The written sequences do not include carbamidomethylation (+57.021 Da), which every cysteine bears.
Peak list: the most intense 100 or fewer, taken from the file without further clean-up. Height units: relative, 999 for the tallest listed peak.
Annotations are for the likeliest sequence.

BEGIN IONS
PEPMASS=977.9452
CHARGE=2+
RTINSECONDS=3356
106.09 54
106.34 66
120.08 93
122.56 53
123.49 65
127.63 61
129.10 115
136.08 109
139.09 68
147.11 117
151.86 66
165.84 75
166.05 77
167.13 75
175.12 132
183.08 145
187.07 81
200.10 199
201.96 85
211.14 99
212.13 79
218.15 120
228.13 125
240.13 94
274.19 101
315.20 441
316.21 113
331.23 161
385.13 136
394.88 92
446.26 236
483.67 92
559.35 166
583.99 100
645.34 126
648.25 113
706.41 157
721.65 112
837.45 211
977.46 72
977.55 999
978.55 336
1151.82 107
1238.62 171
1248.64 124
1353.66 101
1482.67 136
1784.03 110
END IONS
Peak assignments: [(147.11, "y1"), (218.15, "y2"), (331.23, "y3"), (446.26, "y4"), (559.35, "y5"), (706.41, "y6"), (837.45, "y7"), (1238.62, "y10"), (1353.66, "y11"), (1482.67, "y12"), (200.10, "b2"), (129.10, "y1-H2O"), (183.08, "b2-NH3"), (120.08, "F immonium")]
Match: AQGDTEDSWQMFLDLAK
Confidence: high
Cleavages seen: 11 of 16 | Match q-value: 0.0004 | Specificity: one end was not made by the enzyme | Order taken from the database: A1-Q2, G3-T5, S8-Q10

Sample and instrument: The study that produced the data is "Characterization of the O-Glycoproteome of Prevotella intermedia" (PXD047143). The sample was obtained from Prevotella intermedia ATCC 25611 = DSM 20706. Recorded for this sample: strain: ATCC 25611. The digesting enzyme was trypsin. The measurements were made on Orbitrap Fusion Lumos.